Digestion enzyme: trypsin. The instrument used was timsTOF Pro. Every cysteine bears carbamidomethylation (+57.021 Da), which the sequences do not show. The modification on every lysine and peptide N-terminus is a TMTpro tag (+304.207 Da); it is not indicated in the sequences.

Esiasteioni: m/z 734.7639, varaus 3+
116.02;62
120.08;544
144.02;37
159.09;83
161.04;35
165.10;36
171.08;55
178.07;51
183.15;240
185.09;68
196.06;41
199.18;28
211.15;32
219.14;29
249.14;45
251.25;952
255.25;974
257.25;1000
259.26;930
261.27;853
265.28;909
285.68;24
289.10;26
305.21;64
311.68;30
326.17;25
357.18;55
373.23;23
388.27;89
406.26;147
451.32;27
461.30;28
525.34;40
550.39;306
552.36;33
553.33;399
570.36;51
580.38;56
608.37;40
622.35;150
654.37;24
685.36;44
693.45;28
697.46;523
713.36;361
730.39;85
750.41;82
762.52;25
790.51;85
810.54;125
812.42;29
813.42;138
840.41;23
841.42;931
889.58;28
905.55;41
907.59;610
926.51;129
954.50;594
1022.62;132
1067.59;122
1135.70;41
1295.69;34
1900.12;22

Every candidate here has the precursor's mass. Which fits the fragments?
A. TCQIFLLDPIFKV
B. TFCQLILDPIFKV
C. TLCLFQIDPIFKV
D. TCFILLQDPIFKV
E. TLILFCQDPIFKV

B, which is TFCQLILDPIFKV.

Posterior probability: 99%
Peak annotations:
- y2, 550.39
- y3, 697.46
- y4, 810.54
- y5, 907.59
- y6, 1022.62
- y7, 1135.70
- b1, 406.26
- b2, 553.33
- b3, 713.36
- b4, 841.42
- b5, 954.50
- b6, 1067.59
- b8, 1295.69
- a2, 525.34
- a3, 685.36
- a4, 813.42
- a5, 926.51
- int LDP, 326.17
- int PIFK, 790.51
- F immonium, 120.08
- tag ion, 305.21